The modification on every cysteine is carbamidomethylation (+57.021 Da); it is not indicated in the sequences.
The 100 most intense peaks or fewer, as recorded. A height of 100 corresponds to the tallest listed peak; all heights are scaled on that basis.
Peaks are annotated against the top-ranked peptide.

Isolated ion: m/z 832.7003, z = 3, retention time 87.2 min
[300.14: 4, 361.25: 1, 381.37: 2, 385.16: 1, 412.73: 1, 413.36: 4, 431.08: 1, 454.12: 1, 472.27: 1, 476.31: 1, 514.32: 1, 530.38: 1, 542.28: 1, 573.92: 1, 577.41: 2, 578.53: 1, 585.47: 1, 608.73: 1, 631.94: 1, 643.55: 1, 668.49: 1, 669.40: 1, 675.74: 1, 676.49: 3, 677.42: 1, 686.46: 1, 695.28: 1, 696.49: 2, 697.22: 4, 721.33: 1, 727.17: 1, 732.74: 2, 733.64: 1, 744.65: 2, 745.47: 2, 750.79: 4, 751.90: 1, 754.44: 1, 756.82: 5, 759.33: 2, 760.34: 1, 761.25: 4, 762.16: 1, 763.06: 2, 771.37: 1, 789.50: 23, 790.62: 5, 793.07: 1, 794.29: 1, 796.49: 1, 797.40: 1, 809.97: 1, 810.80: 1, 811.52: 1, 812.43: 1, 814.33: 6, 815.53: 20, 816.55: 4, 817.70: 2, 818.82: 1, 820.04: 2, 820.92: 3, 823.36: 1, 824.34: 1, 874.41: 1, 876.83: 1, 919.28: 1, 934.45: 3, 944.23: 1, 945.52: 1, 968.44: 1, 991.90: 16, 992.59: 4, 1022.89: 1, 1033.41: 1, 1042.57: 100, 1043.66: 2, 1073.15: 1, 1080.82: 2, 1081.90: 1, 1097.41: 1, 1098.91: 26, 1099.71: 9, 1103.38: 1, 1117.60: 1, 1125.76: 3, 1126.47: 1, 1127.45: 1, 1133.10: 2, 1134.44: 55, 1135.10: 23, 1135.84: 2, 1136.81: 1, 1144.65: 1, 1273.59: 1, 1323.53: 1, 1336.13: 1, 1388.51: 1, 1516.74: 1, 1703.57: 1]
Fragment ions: y13^2+ 697.22, y17^2+ 934.45, y18^2+ 991.90, y19^2+ 1042.57, y20^2+ 1098.91, y21^2+ 1134.44, y21^3+ 756.82, b3 300.14, b4 413.36, b7 744.65, y21-H2O^2+ 1125.76
Best match: DIAITDDEVMMDSDEGSGLDPHK(+6.02)
Certainty: probable
Calculated monoisotopic mass: 2495.0775 Da; Intensity explained: 55%; Cleavages seen: 7 of 22; Protein's organism: Saccharomyces cerevisiae; Measured neutral mass: 2495.079 Da

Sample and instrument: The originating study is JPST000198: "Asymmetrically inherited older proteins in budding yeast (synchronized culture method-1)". The biological source of the sample is Saccharomyces cerevisiae. The study looks for older proteins that are asymmetrically kept by budding yeast mother cells during division. Cells were synchronized in G1 with alpha-factor mating pheromone, then grown through one cycle while newly made proteins were labelled with a stable isotope amino acid. Mother and daughter cells were then separated and analysed in three datasets, each split into fractions. The sample: material: daughter cells; treatment: alpha-factor synchronization; time: one cell cycle after G1 release; fraction: fraction 1. The digesting enzyme was trypsin. The measurements were made on LTQ Orbitrap. Fragments were measured at unit resolution, so match them within 0.5 m/z.